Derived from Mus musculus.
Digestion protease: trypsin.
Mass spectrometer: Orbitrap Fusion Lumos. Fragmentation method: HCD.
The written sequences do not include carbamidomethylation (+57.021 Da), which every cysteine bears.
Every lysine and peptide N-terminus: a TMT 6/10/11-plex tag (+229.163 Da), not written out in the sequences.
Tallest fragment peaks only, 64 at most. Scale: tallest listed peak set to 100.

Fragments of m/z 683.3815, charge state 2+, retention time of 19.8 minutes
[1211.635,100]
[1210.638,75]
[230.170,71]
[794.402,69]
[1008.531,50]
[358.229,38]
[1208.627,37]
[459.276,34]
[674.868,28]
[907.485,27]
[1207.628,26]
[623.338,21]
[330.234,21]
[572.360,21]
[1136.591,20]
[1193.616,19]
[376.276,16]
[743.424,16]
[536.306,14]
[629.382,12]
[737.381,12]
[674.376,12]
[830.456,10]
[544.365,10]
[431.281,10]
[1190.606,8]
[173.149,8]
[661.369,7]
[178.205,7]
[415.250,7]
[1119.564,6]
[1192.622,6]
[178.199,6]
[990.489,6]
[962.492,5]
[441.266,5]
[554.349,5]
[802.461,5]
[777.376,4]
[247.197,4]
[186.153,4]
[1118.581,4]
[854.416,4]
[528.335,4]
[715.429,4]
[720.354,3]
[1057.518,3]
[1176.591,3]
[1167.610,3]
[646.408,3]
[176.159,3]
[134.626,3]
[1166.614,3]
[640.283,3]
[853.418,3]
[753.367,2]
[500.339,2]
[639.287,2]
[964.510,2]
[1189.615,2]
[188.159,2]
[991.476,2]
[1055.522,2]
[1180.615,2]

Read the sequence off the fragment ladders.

Converting the precursor at m/z 683.3815 (2+) to neutral mass gives 1364.748 Da.

y ions, from the C-terminus, starting at water plus a proton (19.018):
y1 376.276: +357.258 = K(+229.16)
y2 536.306: +160.030 = C(+57.02)
y3 623.338: +87.032 = S
y4 737.381: +114.043 = N
y5 794.402: +57.021 = G
y6 907.485: +113.083 = L/I
y7 1008.531: +101.046 = T
From the end of the y ladder to the whole peptide (MH+): 357.22 = Q with the terminal +229.16

The b series is read from the N-terminus and starts from a proton (1.007):
b1 358.229: +357.222 = Q with the terminal +229.16
b2 459.276: +101.047 = T
b3 572.360: +113.084 = L/I
b4 629.382: +57.022 = G
b5 743.424: +114.042 = N
b6 830.456: +87.032 = S
b7 990.489: +160.033 = C(+57.02)
Mass difference, last b ion to MH+ minus H2O: 357.26 = K(+229.16)

The peptide assignment is QTIGNSCK, for which the calculated mass is 1364.749 Da. Note that the steps do not separate L from I.

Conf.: high, 99%
Ion assignments: 230.170 cleaved tag | 794.402 y5 | 1008.531 y7 | 358.229 b1 | 459.276 b2 | 674.868 p-17^2+ | 907.485 y6 | 623.338 y3 | 330.234 a1 | 572.360 b3 | 376.276 y1 | 743.424 b5 | 536.306 y2 | 629.382 b4 | 737.381 y4 | 674.376 p-18^2+ | 830.456 b6 | 544.365 a3 | 431.281 a2 | 990.489 b7 | 962.492 a7 | 441.266 b2-18 | 554.349 b3-18 | 802.461 a6 | 777.376 y5-17 | 715.429 a5 | 720.354 y4-17